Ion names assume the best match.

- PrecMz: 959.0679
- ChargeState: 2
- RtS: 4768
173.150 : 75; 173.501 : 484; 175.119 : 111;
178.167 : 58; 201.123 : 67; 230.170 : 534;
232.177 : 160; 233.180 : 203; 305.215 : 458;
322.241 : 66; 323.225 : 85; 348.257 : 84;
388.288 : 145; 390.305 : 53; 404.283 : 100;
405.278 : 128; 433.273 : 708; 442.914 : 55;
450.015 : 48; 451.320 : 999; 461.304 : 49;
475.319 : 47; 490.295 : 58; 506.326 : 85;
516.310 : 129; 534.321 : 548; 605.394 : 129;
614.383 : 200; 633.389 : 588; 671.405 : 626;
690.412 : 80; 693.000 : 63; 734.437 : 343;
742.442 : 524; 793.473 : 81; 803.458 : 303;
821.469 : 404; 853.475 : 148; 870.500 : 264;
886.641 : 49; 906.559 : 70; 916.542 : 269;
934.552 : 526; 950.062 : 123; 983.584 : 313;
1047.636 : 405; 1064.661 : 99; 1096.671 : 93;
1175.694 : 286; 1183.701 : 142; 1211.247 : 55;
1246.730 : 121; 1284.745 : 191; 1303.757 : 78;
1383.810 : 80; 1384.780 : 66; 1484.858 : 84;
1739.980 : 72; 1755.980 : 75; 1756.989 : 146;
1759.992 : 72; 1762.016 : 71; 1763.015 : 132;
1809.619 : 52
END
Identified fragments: 451.32 is y(1)+ +K[TMTpro] | 614.38 is y(2)+ +Y | 671.41 is y(3)+ +G | 742.44 is y(4)+ +A | 870.50 is y(5)+ +Q | 983.58 is y(6)+ +L | 1096.67 is y(7)+ +L | 1183.70 is y(8)+ +S | 1284.75 is y(9)+ +T | 1383.81 is y(10)+ +V | 1484.86 is y(11)+ +T | 433.27 is b(1)+ +[TMTpro]-Q | 534.32 is b(2)+ +T | 633.39 is b(3)+ +V | 734.44 is b(4)+ +T | 821.47 is b(5)+ +S | 934.55 is b(6)+ +L | 1047.64 is b(7)+ +L | 1175.69 is b(8)+ +Q | 1246.73 is b(9)+ +A | 1303.76 is b(10)+ +G | 853.48 is y(5)-NH3+ | 516.31 is b(2)-H2O+ | 803.46 is b(5)-H2O+ | 916.54 is b(6)-H2O+ | 405.28 is a(1)+ | 506.33 is a(2)+ | 605.39 is a(3)+ | 793.47 is a(5)+ | 906.56 is a(6)+ | 950.06 is p-H2O++ | 201.12 is internal-TV | 305.22 is intact tag
Possible peptides:
1. [TMTpro]-QTVTSLLQAGYK[TMTpro], 99%
Chemical formula: C74[13C]14H147N17[15N]4O25; Monoisotopic mass: 1916.1228 Da; Error: -0.8 ppm; Matched intensity: 73%; Backbone bonds with an ion: 11 of 11; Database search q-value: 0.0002; Source protein: Prothrombin (F2, P18292); Location: 483-494; Taxon: Rattus norvegicus; Measured neutral mass: 1916.121 Da; Stretches of unproven order: none

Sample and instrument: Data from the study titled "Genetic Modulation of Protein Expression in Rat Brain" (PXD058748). Taxonomy: Rattus norvegicus. Sample conditions: material: whole brain. Digestion protease: trypsin. Run on Orbitrap Fusion, fragmented with HCD.